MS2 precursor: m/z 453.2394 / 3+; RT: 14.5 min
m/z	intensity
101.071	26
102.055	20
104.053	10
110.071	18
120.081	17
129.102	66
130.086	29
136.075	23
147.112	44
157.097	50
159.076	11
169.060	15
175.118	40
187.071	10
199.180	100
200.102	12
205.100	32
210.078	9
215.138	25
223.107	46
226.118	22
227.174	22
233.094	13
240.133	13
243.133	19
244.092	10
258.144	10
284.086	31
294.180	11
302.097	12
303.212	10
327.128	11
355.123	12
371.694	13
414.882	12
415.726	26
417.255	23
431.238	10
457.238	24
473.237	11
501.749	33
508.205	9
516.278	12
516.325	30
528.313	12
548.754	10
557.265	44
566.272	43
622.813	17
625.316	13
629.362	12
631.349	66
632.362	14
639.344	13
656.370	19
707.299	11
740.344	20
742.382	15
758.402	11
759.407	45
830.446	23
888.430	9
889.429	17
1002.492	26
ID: IIEGDAQDVNKR
Reliability: very high, 99%
Other candidates: none found
Chemical formula: C56H96N18O21 | Calculated mass: 1356.6997 Da | Precursor error: -2.5 ppm | Matched intensity: 55% | Bond coverage: 11 of 11 | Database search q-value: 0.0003 | From protein: Nesprin-1-like (LOC116308019, A0A6P8J3K3) | Residues: 9296-9307 | Residues the ladder does not order: none
Interpreted peaks:
175.118 → y1
303.212 → y2
417.255 → y3
516.325 → y4
631.349 → y5
759.407 → y6
830.446 → y7
415.726 → y7^2
473.237 → y8^2
1002.492 → y9
501.749 → y9^2
566.272 → y10^2
622.813 → y11^2
227.174 → b2
742.382 → y6-NH3
371.694 → y6-NH3^2
557.265 → y10-H2O^2
199.180 → a2
159.076 → internal EG-CO
169.060 → internal EG-H2O
187.071 → internal EG
200.102 → internal AQ
215.138 → internal IE-CO
243.133 → internal IE
244.092 → internal QD
284.086 → internal EGD-H2O
302.097 → internal EGD
457.238 → internal DVNK
101.071 → imm Q
102.055 → imm E

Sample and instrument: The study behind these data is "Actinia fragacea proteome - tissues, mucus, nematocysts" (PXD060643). The sample is from Actinia fragacea. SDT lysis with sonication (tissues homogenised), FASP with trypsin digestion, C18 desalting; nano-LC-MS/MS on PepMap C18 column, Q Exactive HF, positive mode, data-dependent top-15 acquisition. Conditions of this sample: extract: SDT buffer protein extract, trypsin digest. Enzyme used for proteolysis: trypsin. These are HCD spectra acquired on Q Exactive HF.